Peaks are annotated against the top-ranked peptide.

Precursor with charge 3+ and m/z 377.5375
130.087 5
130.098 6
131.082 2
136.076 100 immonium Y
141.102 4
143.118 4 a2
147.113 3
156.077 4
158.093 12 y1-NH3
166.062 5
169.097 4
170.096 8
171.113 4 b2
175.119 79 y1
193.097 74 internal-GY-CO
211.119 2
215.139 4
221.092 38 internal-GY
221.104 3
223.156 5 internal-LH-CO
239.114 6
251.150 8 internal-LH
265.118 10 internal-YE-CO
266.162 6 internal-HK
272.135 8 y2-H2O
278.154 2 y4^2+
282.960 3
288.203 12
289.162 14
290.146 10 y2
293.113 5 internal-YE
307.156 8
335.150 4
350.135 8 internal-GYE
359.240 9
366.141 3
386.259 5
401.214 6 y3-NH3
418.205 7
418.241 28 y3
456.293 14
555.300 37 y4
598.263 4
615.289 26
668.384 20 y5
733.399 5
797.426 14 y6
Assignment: LGYELHKDR (confidence 0.99)
Chemical formula: C50H79N15O15; Calculated mass: 1129.5880 Da; Mass error: +2.4 ppm; Matched intensity: 74%; Bond coverage: 7 of 8; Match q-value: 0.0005; Source protein: Complement C1r subcomponent (C1R, F6Z5L1); Position in protein: 179-187; Measured neutral mass: 1129.591 Da; Stretches of unproven order: L1-G2

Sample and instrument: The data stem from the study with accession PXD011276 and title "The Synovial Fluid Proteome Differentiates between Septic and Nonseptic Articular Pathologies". Sample: Equus caballus. Conditions of this sample: material: synovial fluid; health: osteochondrosis; extract: ProteoMiner low-abundance protein enrichment, on-bead tryptic digest. Protease: trypsin. Measured on Q Exactive.